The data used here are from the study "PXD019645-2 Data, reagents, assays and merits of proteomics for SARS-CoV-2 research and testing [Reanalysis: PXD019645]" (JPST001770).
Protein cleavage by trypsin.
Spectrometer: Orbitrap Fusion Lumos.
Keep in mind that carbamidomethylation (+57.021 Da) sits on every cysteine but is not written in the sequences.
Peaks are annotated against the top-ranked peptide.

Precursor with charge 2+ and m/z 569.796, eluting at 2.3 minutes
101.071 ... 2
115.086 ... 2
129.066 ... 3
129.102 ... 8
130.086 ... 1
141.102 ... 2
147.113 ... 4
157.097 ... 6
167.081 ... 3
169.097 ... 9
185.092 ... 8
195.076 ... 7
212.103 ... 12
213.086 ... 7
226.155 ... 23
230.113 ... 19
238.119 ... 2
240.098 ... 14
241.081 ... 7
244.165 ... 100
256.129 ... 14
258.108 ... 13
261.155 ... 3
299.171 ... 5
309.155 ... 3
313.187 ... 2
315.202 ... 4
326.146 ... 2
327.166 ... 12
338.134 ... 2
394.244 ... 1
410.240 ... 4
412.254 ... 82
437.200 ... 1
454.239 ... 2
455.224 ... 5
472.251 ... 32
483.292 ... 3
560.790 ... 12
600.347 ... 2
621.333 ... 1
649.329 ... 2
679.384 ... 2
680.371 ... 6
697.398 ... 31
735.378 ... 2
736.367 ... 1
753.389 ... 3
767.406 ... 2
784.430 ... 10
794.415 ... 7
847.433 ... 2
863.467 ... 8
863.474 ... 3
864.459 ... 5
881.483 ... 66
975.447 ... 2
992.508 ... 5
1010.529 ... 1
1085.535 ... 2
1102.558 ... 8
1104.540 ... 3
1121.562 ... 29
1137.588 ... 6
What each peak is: 147.113 is y1; 261.155 is y2; 472.251 is y4; 600.347 is y5; 697.398 is y6; 784.430 is y7; 881.483 is y8; 1010.529 is y9; 258.108 is b2; 129.102 is y1-H2O; 130.086 is y1-NH3; 454.239 is y4-H2O; 455.224 is y4-NH3; 680.371 is y6-NH3; 767.406 is y7-NH3; 863.474 is y8-H2O; 864.459 is y8-NH3; 992.508 is y9-H2O; 240.098 is b2-H2O; 241.081 is b2-NH3; 338.134 is b3-NH3; 649.329 is b6-H2O; 975.447 is b9-NH3; 101.071 is a1; 230.113 is a2; 327.166 is a3; 560.790 is prec-H2O++; 157.097 is PS-CO internal; 167.081 is PS-H2O internal; 185.092 is PS internal; 212.103 is PN internal; 226.155 is PK internal; 313.187 is SPK internal; 326.146 is PNN internal; 410.240 is PSPK internal; 621.333 is PSPKPN internal
Possible peptides:
1. QEPSPKPNNK | 0.99
Mods: none; Monoisotopic mass: 1137.5778 Da; Share of listed intensity explained: 51%; Bond coverage: 8 of 9